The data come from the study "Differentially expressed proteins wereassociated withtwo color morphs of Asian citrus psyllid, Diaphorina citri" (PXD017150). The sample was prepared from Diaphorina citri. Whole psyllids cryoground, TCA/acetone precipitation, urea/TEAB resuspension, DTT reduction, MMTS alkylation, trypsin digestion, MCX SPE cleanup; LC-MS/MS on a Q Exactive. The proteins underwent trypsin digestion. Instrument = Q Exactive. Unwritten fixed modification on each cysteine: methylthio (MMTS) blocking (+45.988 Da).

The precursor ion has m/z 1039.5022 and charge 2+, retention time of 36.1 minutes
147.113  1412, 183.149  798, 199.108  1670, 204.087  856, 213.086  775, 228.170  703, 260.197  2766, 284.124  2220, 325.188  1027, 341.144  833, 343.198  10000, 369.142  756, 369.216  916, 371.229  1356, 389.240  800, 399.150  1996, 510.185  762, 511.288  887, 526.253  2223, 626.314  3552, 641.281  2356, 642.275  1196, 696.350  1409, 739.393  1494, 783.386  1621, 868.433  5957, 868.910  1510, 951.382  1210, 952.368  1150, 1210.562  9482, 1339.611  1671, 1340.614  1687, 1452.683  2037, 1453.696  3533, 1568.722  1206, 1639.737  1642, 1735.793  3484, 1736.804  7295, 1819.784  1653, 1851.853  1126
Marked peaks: 147.113 y1, 260.197 y2, 389.240 y3, 696.350 y6, 783.386 y7, 1210.562 y11, 1339.611 y12, 1452.683 y13, 1735.793 y16, 228.170 b2, 343.198 b3, 511.288 b5, 626.314 b6, 739.393 b7, 868.433 b8, 371.229 y3-H2O, 325.188 b3-H2O, 213.086 int(DP), 284.124 int(DPA), 341.144 int(EPN), 399.150 int(DPAD), 526.253 int(PADLE), 1340.614 y12 isotope, 1453.696 y13 isotope
Best hit: KVDPADLEPNESSSGYEIK
Confidence: 99%
Other candidates: -
Theoretical neutral mass: 2076.9851 Da
Backbone bonds with an ion: 11 of 18
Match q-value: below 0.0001
Protein match: Uncharacterized protein LOC103508661 isoform X2 (LOC103508661, A0A1S3D0C5)
Residues: 67-85
Taxon: Diaphorina citri
Observed mass: 2076.990 Da
Stretches of unproven order: K1-V2, P4-A5, P9-S12, S14-Y16